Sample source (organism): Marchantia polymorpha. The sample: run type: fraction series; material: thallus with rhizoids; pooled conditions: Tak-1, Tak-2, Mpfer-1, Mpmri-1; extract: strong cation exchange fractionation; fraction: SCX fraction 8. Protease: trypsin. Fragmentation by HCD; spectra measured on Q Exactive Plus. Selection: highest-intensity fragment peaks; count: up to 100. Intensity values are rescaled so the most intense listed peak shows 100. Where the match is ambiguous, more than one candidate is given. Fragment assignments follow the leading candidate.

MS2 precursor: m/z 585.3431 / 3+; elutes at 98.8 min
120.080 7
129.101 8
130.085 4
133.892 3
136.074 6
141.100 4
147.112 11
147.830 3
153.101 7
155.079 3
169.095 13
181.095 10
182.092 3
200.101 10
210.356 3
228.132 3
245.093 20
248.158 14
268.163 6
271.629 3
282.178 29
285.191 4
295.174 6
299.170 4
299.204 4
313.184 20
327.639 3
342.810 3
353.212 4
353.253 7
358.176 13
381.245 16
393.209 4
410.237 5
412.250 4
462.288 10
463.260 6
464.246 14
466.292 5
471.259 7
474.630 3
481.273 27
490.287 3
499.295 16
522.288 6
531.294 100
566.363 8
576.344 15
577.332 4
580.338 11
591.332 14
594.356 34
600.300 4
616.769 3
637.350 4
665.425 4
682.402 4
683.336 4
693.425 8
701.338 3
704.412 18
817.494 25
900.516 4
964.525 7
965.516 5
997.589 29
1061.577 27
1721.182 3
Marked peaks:
ion	m/z
y1-H2O	129.101
y1-NH3	130.085
int. PA-CO	141.100
y1	147.112
int. PA	169.095
b2-H2O	182.092
b2	200.101
int. PM[Oxidation]	245.093
y2	248.158
int. ALP	282.178
a3	285.191
b3-H2O	295.174
b3	313.184
int. ALPA	353.212
int. PM[Oxidation]L	358.176
int. PALV	381.245
b4-NH3	393.209
b4	410.237
y4	462.288
b5-H2O	463.260
b5-NH3	464.246
int. PM[Oxidation]LL	471.259
b5	481.273
y9-CH4SO²⁺	499.295
y9-H2O²⁺	522.288
y9²⁺	531.294
a6	566.363
b6-H2O	576.344
b6-NH3	577.332
y5	591.332
b6	594.356
int. PM[Oxidation]LLE	600.300
a7	665.425
b7	693.425
y6	704.412
y7	817.494
y8	964.525
y9-CH4SO	997.589
y9	1061.577
Putative peptide: QALPALVPM[Oxidation]LLETLTK - 99%
Mods: oxidation on M9 | Molecular formula: C80H140N18O23S | Precursor error: +0.9 ppm | Intensity explained: 82% | Bonds covered: 13 of 15 | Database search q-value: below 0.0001 | Protein: Importin N-terminal domain-containing protein (AXG93_369s1380, A0A176VSM4) | Species: Marchantia polymorpha